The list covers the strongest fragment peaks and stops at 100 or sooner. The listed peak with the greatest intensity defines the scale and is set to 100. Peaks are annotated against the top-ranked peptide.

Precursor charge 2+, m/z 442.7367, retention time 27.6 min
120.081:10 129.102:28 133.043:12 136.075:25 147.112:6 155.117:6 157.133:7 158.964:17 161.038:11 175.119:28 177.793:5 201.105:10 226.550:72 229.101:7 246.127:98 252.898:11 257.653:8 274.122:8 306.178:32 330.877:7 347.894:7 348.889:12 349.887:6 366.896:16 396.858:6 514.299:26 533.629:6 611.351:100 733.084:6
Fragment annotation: 133.04 -> a(1), 175.12 -> y(1), 246.13 -> a(2), 257.65 -> y(4)^2+, 274.12 -> b(2), 306.18 -> y(5)^2+, 514.30 -> y(4), 611.35 -> y(5)
Top candidate: C(cam)IPPIER [0.80] / other [0.20]
Measured neutral mass: 883.459 Da

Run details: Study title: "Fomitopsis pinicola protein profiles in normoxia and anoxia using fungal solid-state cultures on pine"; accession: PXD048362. Taxonomy: Fomitopsis pinicola. The proteins were cleaved with trypsin. For these measurements the instrument was Orbitrap Exploris 480.